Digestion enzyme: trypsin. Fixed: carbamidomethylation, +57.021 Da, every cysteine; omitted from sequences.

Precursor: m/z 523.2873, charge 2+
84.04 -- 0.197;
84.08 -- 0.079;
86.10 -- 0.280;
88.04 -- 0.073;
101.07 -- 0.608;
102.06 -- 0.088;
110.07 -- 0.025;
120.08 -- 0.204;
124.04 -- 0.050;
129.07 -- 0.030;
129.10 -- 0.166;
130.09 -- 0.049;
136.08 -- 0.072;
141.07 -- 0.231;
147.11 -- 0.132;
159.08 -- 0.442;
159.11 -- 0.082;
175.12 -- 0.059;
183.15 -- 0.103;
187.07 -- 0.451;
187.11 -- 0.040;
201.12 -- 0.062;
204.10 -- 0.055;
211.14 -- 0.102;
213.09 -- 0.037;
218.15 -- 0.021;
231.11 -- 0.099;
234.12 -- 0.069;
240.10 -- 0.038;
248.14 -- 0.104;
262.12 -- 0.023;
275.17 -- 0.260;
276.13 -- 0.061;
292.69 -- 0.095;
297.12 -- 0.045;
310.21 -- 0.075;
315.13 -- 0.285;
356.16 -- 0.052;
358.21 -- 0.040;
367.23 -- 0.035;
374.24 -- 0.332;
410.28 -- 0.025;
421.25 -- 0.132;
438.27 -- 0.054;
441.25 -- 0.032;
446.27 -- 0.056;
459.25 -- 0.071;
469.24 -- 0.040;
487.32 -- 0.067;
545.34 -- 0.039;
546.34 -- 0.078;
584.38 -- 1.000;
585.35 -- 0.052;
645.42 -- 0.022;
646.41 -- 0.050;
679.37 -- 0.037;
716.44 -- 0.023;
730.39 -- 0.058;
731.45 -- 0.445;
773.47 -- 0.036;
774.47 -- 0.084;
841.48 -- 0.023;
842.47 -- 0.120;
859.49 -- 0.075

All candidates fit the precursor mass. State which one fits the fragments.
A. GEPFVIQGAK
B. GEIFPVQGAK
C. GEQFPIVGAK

C (GEQFPIVGAK).

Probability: 99%
Explained peaks: [(584.38, "y6"), (101.07, "Q immonium"), (187.07, "b2"), (731.45, "y7"), (159.08, "a2"), (374.24, "y4"), (315.13, "b3"), (86.10, "L/I immonium"), (275.17, "y3"), (120.08, "F immonium"), (84.04, "E-H2O immonium"), (129.10, "y1-H2O"), (147.11, "y1"), (842.47, "y8-NH3"), (248.14, "int. QF-CO"), (183.15, "int. PI-CO"), (211.14, "int. PI"), (292.69, "y6 2+"), (102.06, "E immonium"), (84.08, "K-NH3 immonium"), (310.21, "int. PIV"), (487.32, "y5"), (201.12, "y2-NH3"), (276.13, "int. QF"), (438.27, "int. PIVGA"), (130.09, "y1-NH3"), (297.12, "b3-H2O"), (358.21, "int. FPI"), (367.23, "int. PIVG"), (129.07, "int. GA"), (218.15, "y2")]